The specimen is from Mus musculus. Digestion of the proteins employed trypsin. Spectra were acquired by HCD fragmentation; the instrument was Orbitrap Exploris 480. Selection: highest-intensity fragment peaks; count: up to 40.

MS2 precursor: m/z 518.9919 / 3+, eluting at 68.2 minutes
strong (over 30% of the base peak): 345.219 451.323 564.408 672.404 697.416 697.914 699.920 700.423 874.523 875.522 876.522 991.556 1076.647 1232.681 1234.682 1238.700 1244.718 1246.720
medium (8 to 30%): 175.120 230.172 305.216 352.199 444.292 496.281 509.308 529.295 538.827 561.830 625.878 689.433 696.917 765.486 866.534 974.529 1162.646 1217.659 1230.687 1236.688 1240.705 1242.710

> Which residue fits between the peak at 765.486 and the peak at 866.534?
The distance between the peaks is 101.048, which fits the residue mass of threonine (T), 101.048.

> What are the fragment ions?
[(451.323, "y1+ +K(+304.21)"), (564.408, "y2+ +L"), (765.486, "y4+ +SN"), (866.534, "y5+ +T"), (689.433, "b3+ +(+304.21)-RLD"), (345.219, "b3++"), (991.556, "b6+ +TSN"), (496.281, "b6++"), (538.827, "y7-H2O++"), (672.404, "b3-NH3+"), (974.529, "b6-NH3+"), (305.216, "intact tag")]

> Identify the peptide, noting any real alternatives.
(+304.21)-RLDTSNLK(+304.21), probability 0.95

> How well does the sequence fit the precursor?
Compared with the calculated m/z (518.9868), the error amounts to +9.8 ppm.

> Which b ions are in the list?
b3 and b6.

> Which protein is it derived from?
Rho guanine nucleotide exchange factor 12 (Arhgef12, Q8R4H2), residues 993 to 1000.